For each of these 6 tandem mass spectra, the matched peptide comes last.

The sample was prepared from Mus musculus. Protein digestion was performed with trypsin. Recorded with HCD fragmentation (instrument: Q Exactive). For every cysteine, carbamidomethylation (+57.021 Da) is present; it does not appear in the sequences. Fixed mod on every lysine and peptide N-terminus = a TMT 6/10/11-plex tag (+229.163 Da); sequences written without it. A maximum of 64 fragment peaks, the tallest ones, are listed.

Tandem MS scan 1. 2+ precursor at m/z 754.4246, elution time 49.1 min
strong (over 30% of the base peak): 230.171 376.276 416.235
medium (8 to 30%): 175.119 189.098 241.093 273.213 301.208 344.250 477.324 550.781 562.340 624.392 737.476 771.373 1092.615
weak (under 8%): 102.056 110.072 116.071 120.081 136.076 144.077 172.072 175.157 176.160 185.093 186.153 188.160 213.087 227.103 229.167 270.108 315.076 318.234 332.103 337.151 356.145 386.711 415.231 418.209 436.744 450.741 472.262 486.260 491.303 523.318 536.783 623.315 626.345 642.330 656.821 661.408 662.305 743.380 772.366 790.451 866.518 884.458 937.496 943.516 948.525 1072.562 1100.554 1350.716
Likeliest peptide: ADPEELFTK
Confidence: 99%
Close rivals: none close
Peak identities: {"102.056": "Imm-E", "120.081": "Imm-F", "185.093": "internal DP-28", "213.087": "internal DP", "227.103": "internal PE", "230.171": "intact tag", "273.213": "a1", "301.208": "b1", "356.145": "internal PEE", "376.276": "y1", "416.235": "b2", "477.324": "y2", "624.392": "y3", "642.330": "b4", "737.476": "y4", "743.380": "a5", "771.373": "b5", "866.518": "y5", "884.458": "b6", "1092.615": "y7"}
Likely co-fragmented peptide: QREEQAEPDGTEVADK/3 at m/z 754.05, with y2 491.303, y3 562.340, y4 661.408, y5 790.451, y7 948.525, b7 1100.554

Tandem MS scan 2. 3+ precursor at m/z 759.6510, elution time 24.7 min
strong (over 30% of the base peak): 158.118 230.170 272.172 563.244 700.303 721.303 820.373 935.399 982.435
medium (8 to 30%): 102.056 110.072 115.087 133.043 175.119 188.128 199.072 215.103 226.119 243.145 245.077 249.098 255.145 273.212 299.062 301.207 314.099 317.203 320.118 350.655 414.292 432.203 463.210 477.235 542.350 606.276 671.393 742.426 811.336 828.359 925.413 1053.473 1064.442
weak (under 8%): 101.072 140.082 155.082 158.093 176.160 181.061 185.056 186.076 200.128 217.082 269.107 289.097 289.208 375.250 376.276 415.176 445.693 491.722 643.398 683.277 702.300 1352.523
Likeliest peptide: SCEDVDECAGPQHMCPR
Confidence: 99%
Close rivals: none close
Peak identities: {"101.072": "Imm-Q", "102.056": "Imm-E", "110.072": "Imm-H", "133.043": "Imm-C(cam)", "155.082": "internal GP", "158.093": "y1-17", "175.119": "y1", "215.103": "internal DV", "217.082": "internal ED-28", "226.119": "internal PQ", "230.170": "intact tag", "245.077": "internal ED", "255.145": "y2-17", "269.107": "internal HM", "272.172": "y2", "289.097": "internal CAG", "289.208": "a1", "317.203": "b1", "350.655": "y5^2+", "415.176": "y3-17", "432.203": "y3", "463.210": "y7^2+", "477.235": "b2", "491.722": "y8^2+", "563.244": "y4", "606.276": "b3", "683.277": "y5-17", "700.303": "y5", "721.303": "b4", "811.336": "y6-17", "820.373": "b5", "828.359": "y6", "925.413": "y7", "935.399": "b6", "982.435": "y8", "1053.473": "y9", "1064.442": "b7", "1352.523": "b10"}

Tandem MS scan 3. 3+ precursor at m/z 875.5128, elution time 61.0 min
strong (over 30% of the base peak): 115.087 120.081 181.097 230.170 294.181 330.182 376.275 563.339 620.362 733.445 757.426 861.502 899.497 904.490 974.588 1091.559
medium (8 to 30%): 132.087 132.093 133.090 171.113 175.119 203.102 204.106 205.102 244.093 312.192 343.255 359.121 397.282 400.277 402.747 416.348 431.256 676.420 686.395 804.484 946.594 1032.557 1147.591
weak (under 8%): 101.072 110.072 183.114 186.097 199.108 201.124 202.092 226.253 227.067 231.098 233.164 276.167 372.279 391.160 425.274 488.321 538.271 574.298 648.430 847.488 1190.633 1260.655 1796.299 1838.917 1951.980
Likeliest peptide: LYGIQGIPTLIVLDPQGEVITR
Confidence: 90%
Close rivals: none close
Peak identities: {"101.072": "Imm-Q", "175.119": "y1", "230.170": "intact tag", "276.167": "y2", "294.181": "internal IPT-18", "312.192": "internal IPT", "343.255": "b1", "425.274": "internal IPTL", "488.321": "y4", "563.339": "b3", "648.430": "a4", "676.420": "b4", "804.484": "b5", "861.502": "b6", "899.497": "y8", "946.594": "a7", "974.588": "b7"}

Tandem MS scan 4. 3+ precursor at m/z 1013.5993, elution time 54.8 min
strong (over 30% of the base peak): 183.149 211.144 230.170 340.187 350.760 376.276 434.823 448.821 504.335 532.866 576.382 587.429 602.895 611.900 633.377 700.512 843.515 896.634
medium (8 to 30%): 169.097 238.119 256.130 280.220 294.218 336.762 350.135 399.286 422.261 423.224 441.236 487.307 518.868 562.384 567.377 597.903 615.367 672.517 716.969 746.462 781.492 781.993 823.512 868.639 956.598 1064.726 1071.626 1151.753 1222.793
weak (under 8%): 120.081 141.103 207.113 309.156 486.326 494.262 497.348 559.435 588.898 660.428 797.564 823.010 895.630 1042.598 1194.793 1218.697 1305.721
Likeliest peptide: KLPVPASAPLETASFDLPIEQK
Confidence: 99%
Close rivals: none close
Peak identities: {"120.081": "Imm-F", "141.103": "internal PA-28", "169.097": "internal PA", "183.149": "internal LP-28", "211.144": "internal LP", "230.170": "intact tag", "238.119": "internal PAS-18", "256.130": "internal PAS", "294.218": "b1^2+", "340.187": "internal PLE", "350.135": "internal SFD", "350.760": "b2^2+", "376.276": "y1", "399.286": "b3^2+", "422.261": "y5^2+", "441.236": "internal PLET", "448.821": "b4^2+", "486.326": "y2-18", "487.307": "y2-17", "497.348": "b5^2+", "504.335": "y2", "532.866": "b6^2+", "559.435": "a1", "567.377": "b7-18^2+", "576.382": "b7^2+", "587.429": "b1", "602.895": "b8-18^2+", "611.900": "b8^2+", "615.367": "y3-18", "633.377": "y3", "660.428": "b9^2+", "672.517": "a2", "700.512": "b2", "716.969": "b10^2+", "746.462": "y4", "781.492": "b11^2+", "781.993": "b11^2+ M+1", "797.564": "b3", "823.010": "b12-18^2+", "823.512": "b12-18^2+ M+1", "843.515": "y5", "868.639": "a4", "896.634": "b4", "956.598": "y6", "1064.726": "b6", "1071.626": "y7", "1151.753": "b7", "1194.793": "a8", "1218.697": "y8", "1222.793": "b8", "1305.721": "y9"}

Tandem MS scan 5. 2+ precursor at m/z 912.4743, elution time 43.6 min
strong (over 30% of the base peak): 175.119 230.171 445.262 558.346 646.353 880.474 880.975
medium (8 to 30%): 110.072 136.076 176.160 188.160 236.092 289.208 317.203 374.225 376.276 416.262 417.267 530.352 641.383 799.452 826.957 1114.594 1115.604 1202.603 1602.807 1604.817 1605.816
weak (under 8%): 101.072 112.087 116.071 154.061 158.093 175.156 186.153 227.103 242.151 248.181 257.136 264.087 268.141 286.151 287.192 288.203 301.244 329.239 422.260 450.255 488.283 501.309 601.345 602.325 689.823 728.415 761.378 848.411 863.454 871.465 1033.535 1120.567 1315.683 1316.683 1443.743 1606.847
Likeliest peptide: SGAIM[+15.9949]SALSDTEIQR
Confidence: 99%
Close rivals: none close
Peak identities: {"101.072": "Imm-Q", "112.087": "Imm-R-17", "158.093": "y1-17", "175.119": "y1", "230.171": "intact tag", "242.151": "internal GAI", "286.151": "y2-17", "289.208": "a1", "317.203": "b1", "374.225": "b2", "416.262": "y3", "417.267": "a3", "445.262": "b3", "530.352": "a4", "558.346": "b4", "641.383": "b5-64", "646.353": "y5", "728.415": "b6-64", "761.378": "y6", "799.452": "b7-64", "848.411": "y7", "863.454": "b7", "880.474": "precursor-64^2+", "880.975": "precursor-64^2+ M+1", "1114.594": "b10-64", "1115.604": "b10-64 M+1", "1202.603": "y11-64", "1315.683": "y12-64", "1443.743": "y14-64"}

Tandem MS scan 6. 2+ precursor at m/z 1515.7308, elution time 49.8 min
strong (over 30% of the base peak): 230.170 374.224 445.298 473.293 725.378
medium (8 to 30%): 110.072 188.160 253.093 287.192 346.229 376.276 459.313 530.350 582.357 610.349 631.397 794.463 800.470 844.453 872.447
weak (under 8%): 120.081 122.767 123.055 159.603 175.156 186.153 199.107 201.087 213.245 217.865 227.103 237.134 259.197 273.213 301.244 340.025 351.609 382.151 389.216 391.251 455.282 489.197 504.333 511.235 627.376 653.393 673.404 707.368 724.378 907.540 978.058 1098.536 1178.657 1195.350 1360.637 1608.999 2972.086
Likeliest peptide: GSVHDFPEFDANQDAEALYTAM[+15.9949]K
Confidence: 90%
Close rivals: none close
Peak identities: {"110.072": "Imm-H", "120.081": "Imm-F", "199.107": "internal PE-28", "201.087": "internal AE", "227.103": "internal PE", "230.170": "intact tag", "237.134": "internal VH", "253.093": "internal HD", "259.197": "a1", "287.192": "b1", "346.229": "a2", "374.224": "b2", "376.276": "y1", "445.298": "a3", "455.282": "b3-18", "459.313": "y2-64", "473.293": "b3", "489.197": "internal DFPE", "530.350": "y3-64", "582.357": "a4", "610.349": "b4", "631.397": "y4-64", "707.368": "b5-18", "725.378": "b5", "794.463": "y5-64", "844.453": "a6", "872.447": "b6", "907.540": "y6-64", "1098.536": "b8", "1178.657": "y9-64", "1360.637": "b10"}